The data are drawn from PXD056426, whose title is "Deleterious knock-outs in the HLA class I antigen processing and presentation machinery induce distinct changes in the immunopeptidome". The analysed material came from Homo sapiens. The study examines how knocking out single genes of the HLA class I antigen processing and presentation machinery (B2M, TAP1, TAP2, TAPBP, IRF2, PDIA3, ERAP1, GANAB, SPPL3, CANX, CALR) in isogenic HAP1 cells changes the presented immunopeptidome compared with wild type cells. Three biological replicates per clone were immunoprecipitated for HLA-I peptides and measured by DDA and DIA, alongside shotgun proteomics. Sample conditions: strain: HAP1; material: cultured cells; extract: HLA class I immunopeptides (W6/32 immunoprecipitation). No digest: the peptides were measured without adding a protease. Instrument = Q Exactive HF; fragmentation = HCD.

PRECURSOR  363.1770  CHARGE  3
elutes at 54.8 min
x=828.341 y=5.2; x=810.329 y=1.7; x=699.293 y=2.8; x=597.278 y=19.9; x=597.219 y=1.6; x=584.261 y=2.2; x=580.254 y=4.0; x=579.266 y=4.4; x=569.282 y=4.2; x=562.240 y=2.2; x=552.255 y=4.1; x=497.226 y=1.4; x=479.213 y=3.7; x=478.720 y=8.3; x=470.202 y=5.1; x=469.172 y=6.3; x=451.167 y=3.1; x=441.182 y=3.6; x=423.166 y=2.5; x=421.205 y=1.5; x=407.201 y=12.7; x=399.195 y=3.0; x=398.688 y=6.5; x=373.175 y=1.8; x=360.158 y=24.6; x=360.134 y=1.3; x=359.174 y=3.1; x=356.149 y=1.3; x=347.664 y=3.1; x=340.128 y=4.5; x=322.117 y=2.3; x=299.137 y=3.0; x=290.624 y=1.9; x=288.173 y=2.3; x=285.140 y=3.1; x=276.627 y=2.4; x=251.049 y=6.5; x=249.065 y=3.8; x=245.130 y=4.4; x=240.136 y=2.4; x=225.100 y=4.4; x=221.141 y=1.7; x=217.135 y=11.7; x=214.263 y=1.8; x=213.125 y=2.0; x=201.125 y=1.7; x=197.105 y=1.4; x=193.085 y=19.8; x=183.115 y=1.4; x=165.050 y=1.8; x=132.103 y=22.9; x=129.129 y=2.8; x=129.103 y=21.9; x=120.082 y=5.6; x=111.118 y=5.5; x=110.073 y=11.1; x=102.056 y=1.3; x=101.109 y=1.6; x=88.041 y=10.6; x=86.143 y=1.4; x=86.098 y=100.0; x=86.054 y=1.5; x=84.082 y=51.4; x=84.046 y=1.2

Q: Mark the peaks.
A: 84.05 imm E-H2O; 84.08 imm K-NH3; 86.10 imm L/I; 88.04 imm D; 101.11 a1; 102.06 imm E; 110.07 imm H; 120.08 imm F; 132.10 y1; 197.11 internal-SH-CO; 217.14 internal-PF-CO; 225.10 internal-SH; 240.14 b2-H2O; 245.13 internal-PF; 290.62 b5-NH3++; 299.14 b5++; 322.12 internal-DSH-H2O; 340.13 internal-DSH; 347.66 b6++; 356.15 b3-NH3; 360.16 internal-PFD; 373.18 b3; 469.17 internal-EDSH; 470.20 b8-NH3++; 497.23 internal-HPFD

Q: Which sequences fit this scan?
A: KEDSHPFDL, probability 0.99